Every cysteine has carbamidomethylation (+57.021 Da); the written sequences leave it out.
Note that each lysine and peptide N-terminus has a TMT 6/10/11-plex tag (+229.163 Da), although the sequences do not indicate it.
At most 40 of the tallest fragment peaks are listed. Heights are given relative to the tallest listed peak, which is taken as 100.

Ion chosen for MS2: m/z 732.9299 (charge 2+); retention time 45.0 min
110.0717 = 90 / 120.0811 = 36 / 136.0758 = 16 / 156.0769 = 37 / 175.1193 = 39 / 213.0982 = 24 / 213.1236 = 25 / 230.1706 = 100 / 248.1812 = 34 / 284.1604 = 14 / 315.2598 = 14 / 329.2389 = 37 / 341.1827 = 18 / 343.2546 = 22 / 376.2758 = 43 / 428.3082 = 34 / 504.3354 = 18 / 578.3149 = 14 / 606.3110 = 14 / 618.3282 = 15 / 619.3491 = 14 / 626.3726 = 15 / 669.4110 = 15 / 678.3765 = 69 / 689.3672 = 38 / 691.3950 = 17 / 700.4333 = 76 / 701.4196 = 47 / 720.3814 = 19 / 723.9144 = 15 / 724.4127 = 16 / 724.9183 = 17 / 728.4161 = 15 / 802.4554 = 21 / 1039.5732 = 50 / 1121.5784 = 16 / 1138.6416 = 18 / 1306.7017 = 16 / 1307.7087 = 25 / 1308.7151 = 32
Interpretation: DFNLLEQK
Estimated confidence: 0.90
Calculated mass: 1463.8390 Da
Bond coverage: 3 of 7
Protein: Laminin subunit alpha-4 (Lama4, F1LTF8)
Location: 1206-1213
Order not fixed by the main ion series: D1-N3, L4-E6
Peak identities:
230.1706: tag ion
376.2758: y1+
120.0811: imm F
504.3354: y2+
724.9183: p-NH3++ isotope
724.4127: p-NH3++
723.9144: p-H2O++
606.3110: b3+
578.3149: a3+

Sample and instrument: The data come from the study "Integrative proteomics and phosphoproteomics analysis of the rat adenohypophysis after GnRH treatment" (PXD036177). Derived from Rattus norvegicus. The sample: material: adenohypophysis; multiplexed conditions: negative control and GnRH (gonadorelin) treated. The proteins had been digested by trypsin. Spectra were acquired by HCD fragmentation; the instrument was Q Exactive HF.